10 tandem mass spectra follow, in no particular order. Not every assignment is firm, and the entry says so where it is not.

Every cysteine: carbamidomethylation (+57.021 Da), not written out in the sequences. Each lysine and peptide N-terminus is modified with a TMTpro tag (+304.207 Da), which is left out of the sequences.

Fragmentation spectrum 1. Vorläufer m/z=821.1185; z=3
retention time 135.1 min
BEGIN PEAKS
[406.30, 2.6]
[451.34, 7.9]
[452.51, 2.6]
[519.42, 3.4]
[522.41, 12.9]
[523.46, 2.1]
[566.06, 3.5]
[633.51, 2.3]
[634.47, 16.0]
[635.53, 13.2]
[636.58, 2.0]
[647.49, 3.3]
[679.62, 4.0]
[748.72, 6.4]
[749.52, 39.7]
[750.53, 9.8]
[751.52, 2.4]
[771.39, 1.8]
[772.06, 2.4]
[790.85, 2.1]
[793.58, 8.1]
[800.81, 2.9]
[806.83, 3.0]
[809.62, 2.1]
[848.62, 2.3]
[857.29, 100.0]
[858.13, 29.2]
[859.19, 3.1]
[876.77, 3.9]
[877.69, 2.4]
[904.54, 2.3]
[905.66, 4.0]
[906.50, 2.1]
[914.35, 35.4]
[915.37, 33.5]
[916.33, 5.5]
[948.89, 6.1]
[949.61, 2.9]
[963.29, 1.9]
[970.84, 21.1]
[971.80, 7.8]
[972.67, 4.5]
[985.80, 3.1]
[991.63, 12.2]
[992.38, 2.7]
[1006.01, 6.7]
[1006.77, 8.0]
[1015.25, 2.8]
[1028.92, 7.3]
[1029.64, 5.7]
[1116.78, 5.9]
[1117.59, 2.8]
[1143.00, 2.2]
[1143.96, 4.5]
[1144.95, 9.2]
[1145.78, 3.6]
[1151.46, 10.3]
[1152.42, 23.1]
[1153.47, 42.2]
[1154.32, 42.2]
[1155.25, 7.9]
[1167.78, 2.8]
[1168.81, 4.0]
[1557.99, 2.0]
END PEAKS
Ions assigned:
451.34: y1 +K
522.41: y2 +A
635.53: y3 +I
748.72: y4 +L
876.77: y5 +Q
1168.81: y7 +YE
857.29: y11^2+
406.30: b1 +T
519.42: b2 +L
634.47: b3 +N[Deamidated]
749.52: b4 +D
647.49: b8^2+
793.58: b10^2+ +YE
970.84: b13^2+ +QLI
1006.01: b14^2+ +A
914.35: b12^2+ or y12^2+
452.51: y1 isotope
523.46: y2 isotope
636.58: y3 isotope
750.53: b4 isotope
877.69: y5 isotope
Proposed peptide: TLN[Deamidated]DMRQEYEQLIAK [85%]; else TLNDMRQ[Deamidated]EYEQLIAK [5%]
Elemental formula: C95[13C]14H179N23[15N]4O34S
Precursor neutral mass: 2460.334 Da
Stretches of unproven order: M5-E8, Y9-E10

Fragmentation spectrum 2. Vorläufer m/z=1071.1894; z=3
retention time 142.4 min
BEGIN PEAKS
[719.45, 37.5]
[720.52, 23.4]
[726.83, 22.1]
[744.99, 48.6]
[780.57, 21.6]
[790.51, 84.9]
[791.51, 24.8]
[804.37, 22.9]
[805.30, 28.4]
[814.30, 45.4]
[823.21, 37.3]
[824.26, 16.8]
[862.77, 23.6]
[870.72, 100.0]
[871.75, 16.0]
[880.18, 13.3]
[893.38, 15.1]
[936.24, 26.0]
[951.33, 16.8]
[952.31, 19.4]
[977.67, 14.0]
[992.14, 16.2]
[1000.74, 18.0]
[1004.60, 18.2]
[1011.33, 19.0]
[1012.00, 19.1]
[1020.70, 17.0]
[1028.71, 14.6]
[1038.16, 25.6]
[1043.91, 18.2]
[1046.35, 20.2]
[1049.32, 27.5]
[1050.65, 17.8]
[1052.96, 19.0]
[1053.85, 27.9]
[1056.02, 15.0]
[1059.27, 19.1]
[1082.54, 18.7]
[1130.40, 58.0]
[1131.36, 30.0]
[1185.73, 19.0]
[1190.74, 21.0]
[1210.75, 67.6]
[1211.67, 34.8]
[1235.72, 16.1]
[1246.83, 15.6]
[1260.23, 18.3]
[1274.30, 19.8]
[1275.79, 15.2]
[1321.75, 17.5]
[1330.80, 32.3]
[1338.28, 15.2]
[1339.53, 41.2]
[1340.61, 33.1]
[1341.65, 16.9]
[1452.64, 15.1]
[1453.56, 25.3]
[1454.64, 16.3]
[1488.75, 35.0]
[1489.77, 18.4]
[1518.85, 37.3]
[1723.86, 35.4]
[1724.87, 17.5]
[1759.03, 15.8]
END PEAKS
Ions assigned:
804.37: y7
951.33: y8 +M[Oxidation]
1082.54: y9 +M
1339.53: y11 +EQ
1452.64: y12 +L
726.83: y12^2+
719.45: b4
790.51: b5 +A
1185.73: b9
823.21: b13^2+
936.24: b15^2+ +LL
1130.40: b18^2+ +EQM
870.72: b14-18^2+
1000.74: b16^2+ or b7
1210.75: y21^2+ or y10
791.51: b5 isotope
1340.61: y11 isotope
Proposed peptide: DISVAPLNADDQTLLEQMM[Oxidation]DQDDGVR picked at isotope +2 [35%]; else DISVAPLN[Deamidated]ADDQTLLEQMM[Oxidation]DQDDGVR picked at isotope +1 [25%]; else DISVAPLNADDQ[Deamidated]TLLEQMM[Oxidation]DQDDGVR picked at isotope +1 [25%]
Precursor neutral mass: 3210.546 Da (M+2 peak)

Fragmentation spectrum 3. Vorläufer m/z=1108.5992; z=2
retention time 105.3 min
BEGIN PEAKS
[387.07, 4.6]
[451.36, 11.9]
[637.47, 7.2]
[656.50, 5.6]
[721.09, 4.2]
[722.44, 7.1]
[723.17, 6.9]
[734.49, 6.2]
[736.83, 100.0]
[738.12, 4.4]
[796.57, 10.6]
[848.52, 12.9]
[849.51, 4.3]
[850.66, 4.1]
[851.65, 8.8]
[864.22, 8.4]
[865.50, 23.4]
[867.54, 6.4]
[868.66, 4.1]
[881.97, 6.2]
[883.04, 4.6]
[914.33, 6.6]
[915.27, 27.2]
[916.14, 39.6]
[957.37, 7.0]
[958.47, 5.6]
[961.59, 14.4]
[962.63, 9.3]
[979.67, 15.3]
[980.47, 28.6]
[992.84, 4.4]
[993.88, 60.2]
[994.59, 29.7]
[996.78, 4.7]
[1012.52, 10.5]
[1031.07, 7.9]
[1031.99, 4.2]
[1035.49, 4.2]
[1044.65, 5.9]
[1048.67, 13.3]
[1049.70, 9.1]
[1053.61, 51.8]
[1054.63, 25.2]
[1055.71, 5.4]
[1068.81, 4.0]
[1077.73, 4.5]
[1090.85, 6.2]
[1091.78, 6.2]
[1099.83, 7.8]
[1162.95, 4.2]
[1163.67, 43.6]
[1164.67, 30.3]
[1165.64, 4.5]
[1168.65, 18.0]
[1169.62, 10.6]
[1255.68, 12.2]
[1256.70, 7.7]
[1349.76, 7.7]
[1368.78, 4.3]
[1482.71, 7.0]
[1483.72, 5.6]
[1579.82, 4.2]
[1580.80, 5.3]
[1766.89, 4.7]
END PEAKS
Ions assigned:
451.36: y1 +K
637.47: y3 +SV
867.54: y5 +TE
996.78: y6 +E
1053.61: y7 +G
1168.65: y8 +N[Deamidated]
1255.68: y9 +S
1368.78: y10 +L
1482.71: y11 +N
734.49: b5
848.52: b6 +N
961.59: b7 +L
1048.67: b8 +S
1163.67: b9 +N[Deamidated]
1349.76: b11 +GE
1579.82: b13 +TE
979.67: y6-17
1099.83: precursor-18^2+
868.66: y5 isotope
962.63: b7 isotope
1049.70: b8 isotope
1054.63: y7 isotope
1164.67: b9 isotope
1169.62: y8 isotope
1256.70: y9 isotope
1483.72: y11 isotope
Proposed peptide: AASSLNLSN[Deamidated]GETESVK [99%]
Elemental formula: C81[13C]14H160N20[15N]4O35
Precursor neutral mass: 2215.184 Da
Stretches of unproven order: A1-L5, T12-E13, S14-V15

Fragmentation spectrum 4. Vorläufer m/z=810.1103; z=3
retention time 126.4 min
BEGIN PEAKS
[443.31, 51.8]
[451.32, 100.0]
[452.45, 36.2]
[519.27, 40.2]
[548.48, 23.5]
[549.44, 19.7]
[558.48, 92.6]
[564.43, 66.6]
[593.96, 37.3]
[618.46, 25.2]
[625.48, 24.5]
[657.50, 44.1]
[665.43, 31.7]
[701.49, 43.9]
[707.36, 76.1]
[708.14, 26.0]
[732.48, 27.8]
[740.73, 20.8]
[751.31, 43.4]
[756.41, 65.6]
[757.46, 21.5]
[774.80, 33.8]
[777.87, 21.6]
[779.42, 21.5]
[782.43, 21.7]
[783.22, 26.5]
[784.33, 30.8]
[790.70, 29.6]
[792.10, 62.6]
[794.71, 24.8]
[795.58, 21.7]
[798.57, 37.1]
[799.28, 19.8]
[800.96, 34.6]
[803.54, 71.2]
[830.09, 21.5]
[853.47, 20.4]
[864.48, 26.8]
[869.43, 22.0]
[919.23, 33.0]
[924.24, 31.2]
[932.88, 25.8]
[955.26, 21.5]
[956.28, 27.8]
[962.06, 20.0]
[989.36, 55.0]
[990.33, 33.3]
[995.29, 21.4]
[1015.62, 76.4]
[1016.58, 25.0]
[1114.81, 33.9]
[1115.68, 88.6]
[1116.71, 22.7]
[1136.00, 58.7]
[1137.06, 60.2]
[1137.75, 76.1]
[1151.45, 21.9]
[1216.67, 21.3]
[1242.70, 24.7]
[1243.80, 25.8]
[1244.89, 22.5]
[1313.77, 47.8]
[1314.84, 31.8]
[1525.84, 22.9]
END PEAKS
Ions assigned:
451.32: y1 +K
564.43: y2 +L
701.49: y3 +H
1115.68: y6 +PDW[Oxidation]
593.96: y7^2+ +A
707.36: y9^2+ +VQ
519.27: b2 +VD
618.46: b3 +V
732.48: b4 +N
803.54: b5 +A
1015.62: b7 +PD
1242.70: b9 +VQ
1313.77: b10 +A
657.50: b10^2+
1525.84: b12 +PD
864.48: b13^2+ +W[Oxidation]
932.88: b14^2+ +H
452.45: y1 isotope
1016.58: b7 isotope
1116.71: y6 isotope
Proposed peptide: VDVNAPDVQAPDW[Oxidation]HLK [85%]
Elemental formula: C97[13C]14H172N24[15N]4O32
Precursor neutral mass: 2427.309 Da
Stretches of unproven order: V1-D2, P6-D7, V8-Q9, P11-D12

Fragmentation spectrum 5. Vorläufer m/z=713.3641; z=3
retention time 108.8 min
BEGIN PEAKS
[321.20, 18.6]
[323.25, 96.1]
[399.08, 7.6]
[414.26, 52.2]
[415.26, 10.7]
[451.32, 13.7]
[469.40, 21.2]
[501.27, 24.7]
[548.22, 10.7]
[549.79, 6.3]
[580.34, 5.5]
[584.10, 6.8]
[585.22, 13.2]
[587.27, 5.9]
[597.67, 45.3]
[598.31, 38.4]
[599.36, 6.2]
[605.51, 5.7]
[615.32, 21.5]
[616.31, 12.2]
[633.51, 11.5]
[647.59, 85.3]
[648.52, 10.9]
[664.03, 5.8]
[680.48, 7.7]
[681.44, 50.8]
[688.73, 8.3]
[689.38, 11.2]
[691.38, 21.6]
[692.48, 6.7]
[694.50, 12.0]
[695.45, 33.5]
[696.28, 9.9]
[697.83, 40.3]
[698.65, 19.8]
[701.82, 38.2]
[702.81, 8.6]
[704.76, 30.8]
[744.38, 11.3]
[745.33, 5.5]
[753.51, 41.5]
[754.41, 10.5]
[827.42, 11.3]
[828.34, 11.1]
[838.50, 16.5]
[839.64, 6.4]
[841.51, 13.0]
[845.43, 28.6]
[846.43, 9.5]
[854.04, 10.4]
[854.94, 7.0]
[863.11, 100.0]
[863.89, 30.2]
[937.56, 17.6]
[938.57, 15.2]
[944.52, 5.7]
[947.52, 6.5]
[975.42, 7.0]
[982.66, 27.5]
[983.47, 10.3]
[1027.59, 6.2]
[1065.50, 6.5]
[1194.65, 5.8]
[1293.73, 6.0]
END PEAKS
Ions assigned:
414.26: y4
501.27: y5 +S
616.31: y6 +N[Deamidated]
744.38: y7 +Q
845.43: y8 +T
944.52: y9 +V
691.38: b4
838.50: b5 +F
937.56: b6 +V
469.40: b6^2+
1065.50: b7 +Q
1194.65: b8 +E
597.67: b8^2+
1293.73: b9 +V
647.59: b9^2+
697.83: b10^2+ +T
863.11: b13^2+ +QN[Deamidated]S
982.66: b16^2+ +PAA
827.42: y8-18
854.04: b13-18^2+
415.26: y4 isotope
692.48: b4 isotope
745.33: y7 isotope
839.64: b5 isotope
846.43: y8 isotope
Proposed peptide: DDGVFVQEVTQN[Deamidated]SPAAR [75%]; else DDGVFVQEVTQ[Deamidated]NSPAAR [25%]
Precursor neutral mass: 2137.070 Da

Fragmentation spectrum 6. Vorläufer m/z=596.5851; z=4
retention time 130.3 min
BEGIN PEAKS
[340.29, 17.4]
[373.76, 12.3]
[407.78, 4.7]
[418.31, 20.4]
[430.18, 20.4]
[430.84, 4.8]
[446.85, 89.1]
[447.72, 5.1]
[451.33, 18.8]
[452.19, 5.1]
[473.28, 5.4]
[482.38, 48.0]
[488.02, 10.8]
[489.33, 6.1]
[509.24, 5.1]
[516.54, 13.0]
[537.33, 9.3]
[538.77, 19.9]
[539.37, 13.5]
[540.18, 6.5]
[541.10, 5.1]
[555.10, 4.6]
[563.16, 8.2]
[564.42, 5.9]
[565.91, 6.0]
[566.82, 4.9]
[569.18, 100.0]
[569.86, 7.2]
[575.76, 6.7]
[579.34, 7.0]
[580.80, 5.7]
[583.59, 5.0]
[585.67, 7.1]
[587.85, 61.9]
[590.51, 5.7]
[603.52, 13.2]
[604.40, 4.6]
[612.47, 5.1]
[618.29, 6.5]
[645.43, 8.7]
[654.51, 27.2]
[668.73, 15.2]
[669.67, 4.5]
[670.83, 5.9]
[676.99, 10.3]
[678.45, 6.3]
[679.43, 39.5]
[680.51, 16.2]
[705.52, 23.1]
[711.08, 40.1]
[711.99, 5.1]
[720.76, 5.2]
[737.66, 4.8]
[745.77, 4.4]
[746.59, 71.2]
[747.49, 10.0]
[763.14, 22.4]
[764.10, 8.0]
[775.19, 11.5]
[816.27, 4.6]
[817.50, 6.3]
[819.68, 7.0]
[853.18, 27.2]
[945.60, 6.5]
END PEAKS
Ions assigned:
451.33: y1 +K
679.43: y3 +PM
340.29: y3^2+
418.31: y4^2+ +R
446.85: y5^2+ +G
482.38: y6^2+ +A
603.52: y8^2+ +EL
676.99: y9^2+ +F
705.52: y10^2+ +G
763.14: y11^2+ +N[Deamidated]
819.68: y12^2+ +L
489.33: b2 +AL
618.29: b3 +E
654.51: b9^2+
711.08: b10^2+ +L
775.19: b12^2+ +AG
853.18: b13^2+ +R
817.50: y4-18
945.60: y6-18
645.43: b9-18^2+
746.59: b11^2+ or b4
452.19: y1 isotope
680.51: y3 isotope
Proposed peptide: ALEQLN[Deamidated]GFELAGRPMK [98%]
Elemental formula: C94[13C]14H177N23[15N]4O30S
Precursor neutral mass: 2382.311 Da
Stretches of unproven order: A1-L2, P14-M15

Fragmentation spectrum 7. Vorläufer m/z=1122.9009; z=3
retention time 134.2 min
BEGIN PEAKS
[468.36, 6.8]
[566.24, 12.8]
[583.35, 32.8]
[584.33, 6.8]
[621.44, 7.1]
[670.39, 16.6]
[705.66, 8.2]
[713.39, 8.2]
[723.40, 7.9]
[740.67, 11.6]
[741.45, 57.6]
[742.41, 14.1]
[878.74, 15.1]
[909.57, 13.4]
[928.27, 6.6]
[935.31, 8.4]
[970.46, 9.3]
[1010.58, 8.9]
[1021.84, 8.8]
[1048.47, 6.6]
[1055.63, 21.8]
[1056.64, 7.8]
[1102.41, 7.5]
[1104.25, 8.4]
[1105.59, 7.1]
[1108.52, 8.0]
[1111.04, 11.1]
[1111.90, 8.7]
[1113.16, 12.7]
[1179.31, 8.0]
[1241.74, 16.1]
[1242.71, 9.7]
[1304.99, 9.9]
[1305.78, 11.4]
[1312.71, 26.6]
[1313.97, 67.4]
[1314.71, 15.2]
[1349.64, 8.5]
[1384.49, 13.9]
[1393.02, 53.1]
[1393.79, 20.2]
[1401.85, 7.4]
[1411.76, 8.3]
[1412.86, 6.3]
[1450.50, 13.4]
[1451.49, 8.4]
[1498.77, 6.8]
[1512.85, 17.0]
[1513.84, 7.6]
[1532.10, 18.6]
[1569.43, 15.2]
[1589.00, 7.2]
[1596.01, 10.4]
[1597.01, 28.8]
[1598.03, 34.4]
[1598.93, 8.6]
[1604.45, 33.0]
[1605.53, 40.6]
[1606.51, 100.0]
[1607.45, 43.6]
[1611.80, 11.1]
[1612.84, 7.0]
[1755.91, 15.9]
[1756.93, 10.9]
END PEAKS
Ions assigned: none made
Proposed peptide: no confident match
Precursor neutral mass: 3365.681 Da

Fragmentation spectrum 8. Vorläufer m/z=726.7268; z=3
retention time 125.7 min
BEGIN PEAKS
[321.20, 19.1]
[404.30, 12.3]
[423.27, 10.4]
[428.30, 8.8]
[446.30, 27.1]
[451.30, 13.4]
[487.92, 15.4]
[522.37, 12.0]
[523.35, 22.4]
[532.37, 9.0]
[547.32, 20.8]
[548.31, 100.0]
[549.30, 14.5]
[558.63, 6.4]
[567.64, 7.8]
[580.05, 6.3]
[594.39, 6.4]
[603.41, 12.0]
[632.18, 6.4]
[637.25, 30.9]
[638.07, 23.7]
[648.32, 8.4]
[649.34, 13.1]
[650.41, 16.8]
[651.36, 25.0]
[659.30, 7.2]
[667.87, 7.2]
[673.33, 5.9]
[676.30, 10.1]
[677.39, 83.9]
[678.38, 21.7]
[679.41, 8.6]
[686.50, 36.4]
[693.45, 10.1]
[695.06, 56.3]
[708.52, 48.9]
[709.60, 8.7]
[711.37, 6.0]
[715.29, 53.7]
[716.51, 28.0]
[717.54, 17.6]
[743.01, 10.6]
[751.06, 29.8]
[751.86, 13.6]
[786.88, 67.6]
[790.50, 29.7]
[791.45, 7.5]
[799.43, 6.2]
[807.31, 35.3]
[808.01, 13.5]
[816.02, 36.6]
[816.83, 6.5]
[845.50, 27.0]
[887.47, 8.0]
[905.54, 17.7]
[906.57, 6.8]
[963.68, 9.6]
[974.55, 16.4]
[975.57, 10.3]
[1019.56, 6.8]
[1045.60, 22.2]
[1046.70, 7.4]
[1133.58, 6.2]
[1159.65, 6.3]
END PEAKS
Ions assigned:
451.30: y1 +K
548.31: y2 +N[Ammonia-loss]
677.39: y3 +E
790.50: y4 +L
905.54: y5 +D
1019.56: y6 +N
1133.58: y7 +N
567.64: y7^2+
404.30: b1 +V
532.37: b2 +Q
603.41: b3 +A
845.50: b5 +LE
974.55: b6 +E
1045.60: b7 +A
523.35: b7^2+
1159.65: b8 +N
637.25: b9^2+ +N
695.06: b10^2+ +D
816.02: b12^2+ +LE
887.47: y5-18
549.30: y2 isotope
678.38: y3 isotope
791.45: y4 isotope
906.57: y5 isotope
975.57: b6 isotope
1046.70: b7 isotope
Proposed peptide: VQALEEANNDLEN[Ammonia-loss]K [75%]
Precursor neutral mass: 2177.159 Da

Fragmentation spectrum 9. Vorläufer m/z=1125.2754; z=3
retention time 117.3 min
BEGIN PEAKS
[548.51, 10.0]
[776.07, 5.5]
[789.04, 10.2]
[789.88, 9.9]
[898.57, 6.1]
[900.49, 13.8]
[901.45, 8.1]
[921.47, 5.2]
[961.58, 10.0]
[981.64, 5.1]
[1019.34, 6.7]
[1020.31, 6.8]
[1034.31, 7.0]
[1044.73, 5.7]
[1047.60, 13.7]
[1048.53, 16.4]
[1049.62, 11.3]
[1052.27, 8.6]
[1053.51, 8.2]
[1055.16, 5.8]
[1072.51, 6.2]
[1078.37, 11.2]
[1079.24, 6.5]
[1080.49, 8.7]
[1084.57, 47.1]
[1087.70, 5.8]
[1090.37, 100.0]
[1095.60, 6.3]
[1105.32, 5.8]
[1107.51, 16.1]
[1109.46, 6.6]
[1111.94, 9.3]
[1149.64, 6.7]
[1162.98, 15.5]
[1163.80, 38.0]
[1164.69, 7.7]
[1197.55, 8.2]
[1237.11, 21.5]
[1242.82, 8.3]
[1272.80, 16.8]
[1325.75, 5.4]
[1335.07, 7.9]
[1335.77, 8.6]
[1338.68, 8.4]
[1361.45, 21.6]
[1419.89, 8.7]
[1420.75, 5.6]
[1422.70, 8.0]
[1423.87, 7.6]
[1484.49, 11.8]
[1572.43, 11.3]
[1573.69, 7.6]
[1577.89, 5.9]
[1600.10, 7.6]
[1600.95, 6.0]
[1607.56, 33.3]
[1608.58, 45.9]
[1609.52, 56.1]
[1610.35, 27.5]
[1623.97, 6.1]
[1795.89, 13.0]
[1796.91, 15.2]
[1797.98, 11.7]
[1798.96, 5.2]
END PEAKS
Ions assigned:
961.58: y6
1335.77: y10
1422.70: y11 +S
1795.89: y14 +PFE
898.57: y14^2+
1162.98: y16^2+ +PK
1237.11: y17^2+ +F
900.49: b5
1047.60: b6 +F
789.04: b8^2+ +PK
1149.64: b15^2+
1325.75: b19-18^2+
1197.55: b16-18^2+ or b16-17^2+
901.45: b5 isotope
1423.87: y11 isotope
1796.91: y14 isotope
Proposed peptide: TEYMAFPKPFESSSSIGAEKPR picked at isotope +2 [90%]
Elemental formula: C134[13C]21H242N30[15N]6O44S
Precursor neutral mass: 3372.804 Da (M+2 peak)
Stretches of unproven order: T1-A5, P7-K8, P9-E11, G17-R22

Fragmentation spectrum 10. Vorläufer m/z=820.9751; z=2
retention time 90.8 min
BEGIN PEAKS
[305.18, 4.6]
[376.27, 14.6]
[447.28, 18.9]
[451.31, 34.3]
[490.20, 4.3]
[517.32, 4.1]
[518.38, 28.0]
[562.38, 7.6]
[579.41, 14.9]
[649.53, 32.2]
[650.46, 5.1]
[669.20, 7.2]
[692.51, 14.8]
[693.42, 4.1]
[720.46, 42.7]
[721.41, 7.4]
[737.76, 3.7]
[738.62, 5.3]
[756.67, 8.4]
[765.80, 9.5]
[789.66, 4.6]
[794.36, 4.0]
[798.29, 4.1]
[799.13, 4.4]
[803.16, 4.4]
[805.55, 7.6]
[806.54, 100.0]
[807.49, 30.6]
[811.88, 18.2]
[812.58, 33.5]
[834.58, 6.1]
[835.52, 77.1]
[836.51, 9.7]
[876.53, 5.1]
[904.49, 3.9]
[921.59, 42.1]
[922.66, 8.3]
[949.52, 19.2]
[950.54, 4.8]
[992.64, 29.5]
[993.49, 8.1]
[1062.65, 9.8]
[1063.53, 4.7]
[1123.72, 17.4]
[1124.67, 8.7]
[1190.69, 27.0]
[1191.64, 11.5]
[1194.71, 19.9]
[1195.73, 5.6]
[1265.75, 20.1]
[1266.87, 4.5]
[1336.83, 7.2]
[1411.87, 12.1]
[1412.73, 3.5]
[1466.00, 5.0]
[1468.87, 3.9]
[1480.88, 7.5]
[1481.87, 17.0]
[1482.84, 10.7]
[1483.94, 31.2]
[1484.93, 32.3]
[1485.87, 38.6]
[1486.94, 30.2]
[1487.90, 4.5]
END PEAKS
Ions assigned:
451.31: y1 +K
579.41: y2 +Q
692.51: y3 +L
806.54: y4 +N
921.59: y5 +N[Deamidated]
992.64: y6 +A
1123.72: y7 +M
1194.71: y8 +A
1265.75: y9 +A
376.27: b1 +A
447.28: b2 +A
518.38: b3 +A
649.53: b4 +M
720.46: b5 +A
835.52: b6 +N[Deamidated]
949.52: b7 +N
1062.65: b8 +L
1190.69: b9 +Q
789.66: y4-17
904.49: y5-17
811.88: precursor-18^2+
650.46: b4 isotope
693.42: y3 isotope
721.41: b5 isotope
807.49: y4 isotope
836.51: b6 isotope
922.66: y5 isotope
950.54: b7 isotope
993.49: y6 isotope
1063.53: b8 isotope
1124.67: y7 isotope
1191.64: b9 isotope
1195.73: y8 isotope
1266.87: y9 isotope
Proposed peptide: AAAMAN[Deamidated]NLQK [85%]; else AAAMANN[Deamidated]LQK [15%]
Elemental formula: C58[13C]14H123N15[15N]4O21S
Precursor neutral mass: 1639.936 Da
Stretches of unproven order: none

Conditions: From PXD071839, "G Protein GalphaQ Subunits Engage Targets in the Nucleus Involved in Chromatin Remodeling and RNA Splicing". The sample under study is from Homo sapiens. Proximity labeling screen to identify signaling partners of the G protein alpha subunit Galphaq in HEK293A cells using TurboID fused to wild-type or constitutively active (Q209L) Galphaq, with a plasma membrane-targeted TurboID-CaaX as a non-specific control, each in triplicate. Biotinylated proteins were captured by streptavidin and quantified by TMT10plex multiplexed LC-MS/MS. The digest was prepared with trypsin. Precursors were fragmented using CID; instrument: Orbitrap Fusion. Low-resolution MS/MS; allow 0.5 m/z on fragment masses.